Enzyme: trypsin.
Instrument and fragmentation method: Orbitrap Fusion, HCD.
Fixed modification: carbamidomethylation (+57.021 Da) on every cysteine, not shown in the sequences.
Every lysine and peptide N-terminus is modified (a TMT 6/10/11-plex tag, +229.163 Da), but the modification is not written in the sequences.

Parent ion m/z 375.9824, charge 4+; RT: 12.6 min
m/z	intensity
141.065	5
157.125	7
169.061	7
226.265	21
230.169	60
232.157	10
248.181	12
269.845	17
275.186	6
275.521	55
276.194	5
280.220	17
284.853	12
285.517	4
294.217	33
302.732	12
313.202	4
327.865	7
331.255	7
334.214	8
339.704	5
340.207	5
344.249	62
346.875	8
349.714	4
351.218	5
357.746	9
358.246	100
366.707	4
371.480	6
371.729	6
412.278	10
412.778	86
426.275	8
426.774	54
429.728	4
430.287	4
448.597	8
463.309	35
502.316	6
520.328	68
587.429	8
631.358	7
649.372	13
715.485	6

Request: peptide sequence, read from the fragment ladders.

The 4+ precursor ion, m/z 375.9824, has neutral mass 1499.900 Da.

y series, read from the C-terminus, starting from water plus a proton (19.018):
y2 463.309: +444.291 = a gap that may be K(+229.16) + S (this step gives no order)
y3 520.328: +57.019 = G
y4 649.372: +129.044 = E
MH+ - last y ion: 851.54 = unidentified residues

The b ladder begins at 1.007 (a proton) and is read from the N-terminus:
b1 587.429: +586.422 = K(+229.16) with the terminal +229.16
b2 715.485: +128.056 = Q

Given the precursor mass, the b ion at 715.485 and the y ion at 649.372 break bonds that are 137.06 apart: H

These singly charged ions give only part of the sequence: KQHEG[gap 444.291].

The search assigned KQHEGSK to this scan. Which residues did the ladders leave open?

The gap of 444.291 is SK[+229.1629], calculated 444.290.
Peptide mass: 1499.903 Da (calculated).

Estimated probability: 99%
Annotated peaks:
| m/z | ion |
|---|---|
| 230.169 | whole tag |
| 232.157 | y2++ |
| 284.853 | b3+++ |
| 294.217 | b1++ |
| 327.865 | b4+++ |
| 346.875 | b5+++ |
| 358.246 | b2++ |
| 371.480 | p-H2O++++ |
| 371.729 | p-NH3++++ |
| 426.774 | b3++ |
| 463.309 | y2 |
| 502.316 | y3-H2O |
| 520.328 | y3 |
| 587.429 | b1 |
| 631.358 | y4-H2O |
| 649.372 | y4 |
| 715.485 | b2 |